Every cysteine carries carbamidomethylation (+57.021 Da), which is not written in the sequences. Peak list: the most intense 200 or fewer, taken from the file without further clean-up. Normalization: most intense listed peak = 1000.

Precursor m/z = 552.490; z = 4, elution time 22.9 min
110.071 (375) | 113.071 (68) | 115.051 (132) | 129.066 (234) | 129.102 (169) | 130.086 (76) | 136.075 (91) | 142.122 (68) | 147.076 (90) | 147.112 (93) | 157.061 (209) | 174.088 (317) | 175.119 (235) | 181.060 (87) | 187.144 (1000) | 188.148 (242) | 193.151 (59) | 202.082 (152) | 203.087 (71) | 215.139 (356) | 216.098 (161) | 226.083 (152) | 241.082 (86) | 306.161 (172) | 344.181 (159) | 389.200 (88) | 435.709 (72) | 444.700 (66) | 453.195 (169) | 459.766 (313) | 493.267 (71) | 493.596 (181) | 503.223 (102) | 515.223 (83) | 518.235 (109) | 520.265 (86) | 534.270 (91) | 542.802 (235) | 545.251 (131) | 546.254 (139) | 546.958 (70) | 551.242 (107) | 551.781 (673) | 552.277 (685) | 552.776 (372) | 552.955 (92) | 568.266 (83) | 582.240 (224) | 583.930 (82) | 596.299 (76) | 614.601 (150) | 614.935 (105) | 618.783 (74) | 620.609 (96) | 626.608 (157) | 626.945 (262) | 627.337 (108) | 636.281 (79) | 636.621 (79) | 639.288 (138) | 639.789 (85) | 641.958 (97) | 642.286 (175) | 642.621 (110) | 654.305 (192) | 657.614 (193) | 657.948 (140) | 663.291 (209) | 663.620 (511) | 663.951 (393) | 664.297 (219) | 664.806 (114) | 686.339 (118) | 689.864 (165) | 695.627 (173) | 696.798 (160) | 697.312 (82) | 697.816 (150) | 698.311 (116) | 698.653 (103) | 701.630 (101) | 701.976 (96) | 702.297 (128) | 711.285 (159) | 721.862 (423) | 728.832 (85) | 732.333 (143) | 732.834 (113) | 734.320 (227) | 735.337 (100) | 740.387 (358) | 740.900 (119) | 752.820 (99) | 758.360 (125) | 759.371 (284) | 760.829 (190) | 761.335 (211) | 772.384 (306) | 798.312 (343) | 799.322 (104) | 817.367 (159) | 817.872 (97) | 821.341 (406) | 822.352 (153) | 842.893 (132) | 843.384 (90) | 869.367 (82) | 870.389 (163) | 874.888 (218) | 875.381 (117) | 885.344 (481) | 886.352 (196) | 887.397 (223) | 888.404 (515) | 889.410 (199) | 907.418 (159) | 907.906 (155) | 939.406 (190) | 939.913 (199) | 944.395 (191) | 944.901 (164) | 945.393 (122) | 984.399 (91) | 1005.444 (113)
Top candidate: NSQEDLQDRHVSSEEM[Oxidation]MR [0.65]; or NSQEDLQDRHVSSEEMM[Oxidation]R [0.30]
Measured neutral mass: 2205.931 Da
Fragment ions, taking the likeliest candidate:
immonium H: 110.07
a(2): 174.09
y(1): 175.12
b(2): 202.08
y(2): 306.16
y(3): 453.20
y(13)+++: 545.25
y(4): 582.24
y(15)+++: 626.61
y(15)+++ isotope: 626.95
y(10)++: 639.29
y(10)++ isotope: 639.79
y(11)-CH4SO++: 664.81
y(11)++: 696.80
y(5): 711.29
y(12)-CH4SO++: 728.83
y(12)++: 760.83
y(12)++ isotope: 761.34
y(6): 798.31
y(13)++: 817.37
y(13)++ isotope: 817.87
y(7)-CH4SO: 821.34
y(14)-CH4SO++: 842.89
b(15)-NH3++: 869.37
y(14)++: 874.89
y(7): 885.34
y(7) isotope: 886.35
y(15)++: 939.41
y(15)++ isotope: 939.91
y(8): 984.40

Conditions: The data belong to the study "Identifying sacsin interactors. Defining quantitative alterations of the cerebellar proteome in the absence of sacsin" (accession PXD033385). Species listed for the study: Homo sapiens and Mus musculus. Sample details: strain: C57BL/6; material: cerebellum; genotype: Sacs knockout; extract: whole tissue lysate (8 M urea); method: Orbitrap Exploris 480. Digestion enzyme: trypsin. Spectra were acquired by HCD fragmentation.